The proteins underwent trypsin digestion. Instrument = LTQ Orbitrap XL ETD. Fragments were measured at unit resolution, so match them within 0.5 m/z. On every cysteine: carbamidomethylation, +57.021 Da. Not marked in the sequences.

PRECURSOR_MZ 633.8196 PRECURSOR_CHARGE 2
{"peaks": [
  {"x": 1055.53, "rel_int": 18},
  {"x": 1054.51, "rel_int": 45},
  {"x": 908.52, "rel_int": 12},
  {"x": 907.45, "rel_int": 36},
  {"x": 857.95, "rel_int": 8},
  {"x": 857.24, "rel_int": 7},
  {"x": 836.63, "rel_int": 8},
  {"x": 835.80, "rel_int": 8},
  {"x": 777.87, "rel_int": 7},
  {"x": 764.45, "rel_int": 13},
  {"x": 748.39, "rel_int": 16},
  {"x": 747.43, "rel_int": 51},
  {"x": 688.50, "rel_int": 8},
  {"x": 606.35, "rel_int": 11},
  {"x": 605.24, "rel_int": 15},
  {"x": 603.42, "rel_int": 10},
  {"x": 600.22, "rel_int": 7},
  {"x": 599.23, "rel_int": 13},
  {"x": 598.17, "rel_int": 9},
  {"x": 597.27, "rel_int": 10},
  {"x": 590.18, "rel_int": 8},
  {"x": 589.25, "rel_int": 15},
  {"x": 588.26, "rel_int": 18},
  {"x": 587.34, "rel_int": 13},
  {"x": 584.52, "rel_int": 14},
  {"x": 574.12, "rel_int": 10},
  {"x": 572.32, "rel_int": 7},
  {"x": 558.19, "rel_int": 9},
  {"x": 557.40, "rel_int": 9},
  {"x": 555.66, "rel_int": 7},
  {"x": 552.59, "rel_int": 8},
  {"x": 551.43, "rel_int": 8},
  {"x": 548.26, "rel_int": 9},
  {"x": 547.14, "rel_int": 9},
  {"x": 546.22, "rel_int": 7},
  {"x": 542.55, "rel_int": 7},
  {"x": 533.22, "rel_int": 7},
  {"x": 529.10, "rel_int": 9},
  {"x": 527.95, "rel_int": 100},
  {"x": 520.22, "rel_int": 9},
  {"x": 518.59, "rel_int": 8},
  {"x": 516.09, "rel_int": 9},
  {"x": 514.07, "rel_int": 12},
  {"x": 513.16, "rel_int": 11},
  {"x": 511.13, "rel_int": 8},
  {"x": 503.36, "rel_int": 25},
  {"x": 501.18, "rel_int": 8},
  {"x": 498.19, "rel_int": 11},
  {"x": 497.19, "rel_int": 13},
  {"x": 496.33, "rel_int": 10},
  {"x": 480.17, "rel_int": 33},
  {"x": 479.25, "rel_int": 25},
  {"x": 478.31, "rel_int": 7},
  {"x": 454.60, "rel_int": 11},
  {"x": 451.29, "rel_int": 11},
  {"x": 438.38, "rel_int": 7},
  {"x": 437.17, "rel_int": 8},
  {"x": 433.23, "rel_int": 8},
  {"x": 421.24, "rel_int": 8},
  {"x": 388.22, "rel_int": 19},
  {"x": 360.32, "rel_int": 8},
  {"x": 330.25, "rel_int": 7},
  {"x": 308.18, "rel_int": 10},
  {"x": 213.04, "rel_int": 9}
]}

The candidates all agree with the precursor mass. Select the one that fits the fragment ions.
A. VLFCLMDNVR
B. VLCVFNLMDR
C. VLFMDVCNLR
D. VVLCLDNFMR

Candidate A: VLFCLMDNVR.

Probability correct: 99%
Fragment matches:
360.32: b3
388.22: y3
503.36: y4
520.22: b4
527.95: y8²⁺
584.52: y9²⁺
747.43: y6
748.39: y6 13C
764.45: b6
907.45: y7
908.52: y7 13C
1054.51: y8
1055.53: y8 13C